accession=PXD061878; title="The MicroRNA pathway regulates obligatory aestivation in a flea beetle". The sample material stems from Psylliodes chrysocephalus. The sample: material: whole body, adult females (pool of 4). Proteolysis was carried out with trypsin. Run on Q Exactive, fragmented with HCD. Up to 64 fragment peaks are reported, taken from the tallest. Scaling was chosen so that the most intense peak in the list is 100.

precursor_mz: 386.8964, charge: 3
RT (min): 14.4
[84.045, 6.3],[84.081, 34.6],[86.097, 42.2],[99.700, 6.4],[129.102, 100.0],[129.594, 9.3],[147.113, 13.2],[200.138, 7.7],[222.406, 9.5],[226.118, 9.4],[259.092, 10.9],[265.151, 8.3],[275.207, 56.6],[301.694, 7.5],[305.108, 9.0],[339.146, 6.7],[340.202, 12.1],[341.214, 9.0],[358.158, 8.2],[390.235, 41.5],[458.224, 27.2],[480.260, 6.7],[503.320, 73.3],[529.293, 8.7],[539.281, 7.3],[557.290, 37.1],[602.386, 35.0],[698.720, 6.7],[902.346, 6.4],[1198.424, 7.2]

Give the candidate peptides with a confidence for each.
1. AKEEVVIDKK | 99%

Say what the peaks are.
- imm E-H2O, 84.045
- imm K-NH3, 84.081
- imm L/I, 86.097
- y1-H2O+, 129.102
- y2-NH3++, 129.594
- y1+, 147.113
- b2+, 200.138
- internal EE, 259.092
- y2+, 275.207
- y5++, 301.694
- internal EEV, 358.158
- y3+, 390.235
- b4+, 458.224
- y4+, 503.320
- b5-H2O+, 539.281
- b5+, 557.290
- y5+, 602.386

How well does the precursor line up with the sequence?
Theoretical m/z = 386.8958, thus error = +1.5 ppm.

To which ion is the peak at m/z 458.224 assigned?
Identity of m/z 458.224: b4+ - the first 4 residues (AKEE), charge 1+.